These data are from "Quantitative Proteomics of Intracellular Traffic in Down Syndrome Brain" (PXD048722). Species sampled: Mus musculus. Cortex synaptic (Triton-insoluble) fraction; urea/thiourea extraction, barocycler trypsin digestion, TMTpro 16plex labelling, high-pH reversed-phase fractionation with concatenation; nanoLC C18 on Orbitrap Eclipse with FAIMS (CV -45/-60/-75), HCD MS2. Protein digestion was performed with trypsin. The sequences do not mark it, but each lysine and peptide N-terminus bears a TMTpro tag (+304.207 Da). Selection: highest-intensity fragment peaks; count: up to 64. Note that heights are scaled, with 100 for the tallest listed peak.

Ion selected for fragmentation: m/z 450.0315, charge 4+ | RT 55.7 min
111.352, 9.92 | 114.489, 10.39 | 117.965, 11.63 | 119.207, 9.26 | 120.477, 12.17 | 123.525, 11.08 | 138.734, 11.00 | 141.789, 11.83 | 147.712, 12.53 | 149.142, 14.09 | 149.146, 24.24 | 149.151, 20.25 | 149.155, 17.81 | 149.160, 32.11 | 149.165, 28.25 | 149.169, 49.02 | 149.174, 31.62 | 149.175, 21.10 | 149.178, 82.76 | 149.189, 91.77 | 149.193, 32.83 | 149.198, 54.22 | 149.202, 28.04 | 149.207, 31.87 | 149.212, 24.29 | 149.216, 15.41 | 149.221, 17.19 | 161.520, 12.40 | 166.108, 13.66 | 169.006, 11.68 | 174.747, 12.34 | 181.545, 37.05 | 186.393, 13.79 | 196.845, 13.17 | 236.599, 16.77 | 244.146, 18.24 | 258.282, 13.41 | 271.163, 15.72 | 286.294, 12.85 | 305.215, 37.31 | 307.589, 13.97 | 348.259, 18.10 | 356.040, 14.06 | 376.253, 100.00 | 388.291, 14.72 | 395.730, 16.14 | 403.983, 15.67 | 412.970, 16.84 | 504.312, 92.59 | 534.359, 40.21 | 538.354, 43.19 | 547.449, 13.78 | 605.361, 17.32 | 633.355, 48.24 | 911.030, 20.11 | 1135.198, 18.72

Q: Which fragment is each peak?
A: 538.354 (y2 +SK); 534.359 (y4^2+ +PK); 376.253 (b1 +A); 504.312 (b2 +Q); 633.355 (b3 +E); 348.259 (a1); 605.361 (a3); 305.215 (cleaved tag)

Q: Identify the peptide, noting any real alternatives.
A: AQEPPKSK [98%]

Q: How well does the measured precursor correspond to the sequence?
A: Calculation gives m/z 450.0317, hence an error of -0.5 ppm.

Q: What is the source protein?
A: AP-2 complex subunit alpha-1 (Ap2a1, P17426), residues 291 to 298; the same sequence is also encoded elsewhere (other genes: 1).

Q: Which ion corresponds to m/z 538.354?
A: The ion at m/z 538.354 is y2, corresponding to the last 2 residues (SK), charge 1+.